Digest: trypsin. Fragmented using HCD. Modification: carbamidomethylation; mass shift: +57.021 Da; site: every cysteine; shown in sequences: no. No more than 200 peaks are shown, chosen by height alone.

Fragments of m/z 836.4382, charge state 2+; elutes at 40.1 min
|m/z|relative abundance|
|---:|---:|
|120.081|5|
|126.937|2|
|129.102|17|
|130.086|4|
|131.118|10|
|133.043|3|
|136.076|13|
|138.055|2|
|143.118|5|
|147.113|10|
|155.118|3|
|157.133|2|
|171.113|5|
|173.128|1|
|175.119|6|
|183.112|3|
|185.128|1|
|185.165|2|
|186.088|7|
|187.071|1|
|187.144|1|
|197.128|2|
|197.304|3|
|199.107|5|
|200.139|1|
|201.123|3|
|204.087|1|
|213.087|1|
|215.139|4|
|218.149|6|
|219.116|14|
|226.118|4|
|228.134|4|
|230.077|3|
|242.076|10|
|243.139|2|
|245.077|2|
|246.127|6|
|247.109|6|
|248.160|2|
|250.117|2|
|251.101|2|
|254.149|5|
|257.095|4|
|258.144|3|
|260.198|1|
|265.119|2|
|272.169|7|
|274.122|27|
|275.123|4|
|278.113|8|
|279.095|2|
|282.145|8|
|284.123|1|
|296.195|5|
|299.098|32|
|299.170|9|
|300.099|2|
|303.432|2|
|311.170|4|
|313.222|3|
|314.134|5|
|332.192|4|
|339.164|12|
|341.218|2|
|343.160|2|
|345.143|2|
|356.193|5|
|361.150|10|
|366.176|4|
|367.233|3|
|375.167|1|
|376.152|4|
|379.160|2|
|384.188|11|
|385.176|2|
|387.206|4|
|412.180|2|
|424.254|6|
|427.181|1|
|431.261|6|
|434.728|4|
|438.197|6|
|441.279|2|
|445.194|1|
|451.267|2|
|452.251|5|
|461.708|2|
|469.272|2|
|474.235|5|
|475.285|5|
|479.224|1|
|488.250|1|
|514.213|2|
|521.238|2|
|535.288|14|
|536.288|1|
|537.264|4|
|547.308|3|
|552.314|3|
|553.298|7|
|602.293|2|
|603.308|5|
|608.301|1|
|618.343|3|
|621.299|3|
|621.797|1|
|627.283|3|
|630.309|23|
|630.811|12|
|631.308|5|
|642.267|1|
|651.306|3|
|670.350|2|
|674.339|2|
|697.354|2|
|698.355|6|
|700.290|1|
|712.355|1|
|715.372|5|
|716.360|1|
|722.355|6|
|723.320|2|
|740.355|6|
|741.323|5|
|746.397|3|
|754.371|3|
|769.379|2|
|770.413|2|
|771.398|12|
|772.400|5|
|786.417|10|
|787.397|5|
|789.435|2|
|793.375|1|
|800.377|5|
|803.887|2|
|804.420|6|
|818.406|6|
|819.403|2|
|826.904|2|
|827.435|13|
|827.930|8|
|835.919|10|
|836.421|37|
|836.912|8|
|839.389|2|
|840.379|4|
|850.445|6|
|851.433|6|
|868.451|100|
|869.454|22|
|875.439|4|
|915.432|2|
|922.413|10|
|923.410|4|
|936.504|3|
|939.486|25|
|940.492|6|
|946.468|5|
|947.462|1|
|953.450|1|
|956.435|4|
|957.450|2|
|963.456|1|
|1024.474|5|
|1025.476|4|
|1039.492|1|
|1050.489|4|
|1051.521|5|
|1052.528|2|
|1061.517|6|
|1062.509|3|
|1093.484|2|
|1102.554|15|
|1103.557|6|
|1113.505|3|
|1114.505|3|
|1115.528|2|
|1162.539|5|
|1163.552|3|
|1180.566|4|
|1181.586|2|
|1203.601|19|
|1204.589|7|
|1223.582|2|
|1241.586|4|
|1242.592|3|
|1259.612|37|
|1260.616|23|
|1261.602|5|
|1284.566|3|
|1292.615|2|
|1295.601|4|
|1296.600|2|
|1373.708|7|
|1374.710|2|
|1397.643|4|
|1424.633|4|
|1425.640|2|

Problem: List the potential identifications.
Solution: QGLGLTYAPPAGDVNAK
Confidence: 99%

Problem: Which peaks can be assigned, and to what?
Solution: y1-H2O = 129.102; y1-NH3 = 130.086; imm Y = 136.076; internal GL-CO = 143.118; y1 = 147.113; internal GL = 171.113; b2 = 186.088; internal LT-CO = 187.144; internal LT-H2O = 197.128; y2-H2O = 200.139; y2-NH3 = 201.123; internal LT = 215.139; y2 = 218.149; internal PAG = 226.118; internal GLG = 228.134; internal TY-H2O = 247.109; internal TY = 265.119; b3-NH3 = 282.145; b3 = 299.170; y3 = 332.192; b4-NH3 = 339.164; internal GLGL = 341.218; internal AGDV = 343.160; b4 = 356.193; y4 = 431.261; y9^2 = 434.728; internal PPAGD = 438.197; a5 = 441.279; b5-H2O = 451.267; b5-NH3 = 452.251; b5 = 469.272; internal PPAGDV = 537.264; b6-H2O = 552.314; b6-NH3 = 553.298; y6 = 603.308; y7 = 674.339; b7-H2O = 715.372; b7-NH3 = 716.360; y8-NH3 = 754.371; y8 = 771.398; y8 iso1 = 772.400; b8-H2O = 786.417; b8-NH3 = 787.397; b8 = 804.420; precursor-H2O^2 = 827.435; precursor-H2O^2 iso1 = 827.930; y9-H2O = 850.445; y9-NH3 = 851.433; y9 = 868.451; y9 iso1 = 869.454; y10 = 939.486; y10 iso1 = 940.492; y11 = 1102.554; y11 iso1 = 1103.557; y12 = 1203.601; y14 = 1373.708; y14 iso1 = 1374.710

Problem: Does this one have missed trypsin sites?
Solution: Zero.

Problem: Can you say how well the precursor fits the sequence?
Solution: The theoretical value, m/z 836.4387, yields a relative error of -0.6 ppm.

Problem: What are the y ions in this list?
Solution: y1, y2, y3, y4, y6, y7, y8, y9, y10, y11, y12 and y14.

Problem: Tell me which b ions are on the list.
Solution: b2, b3, b4, b5 and b8.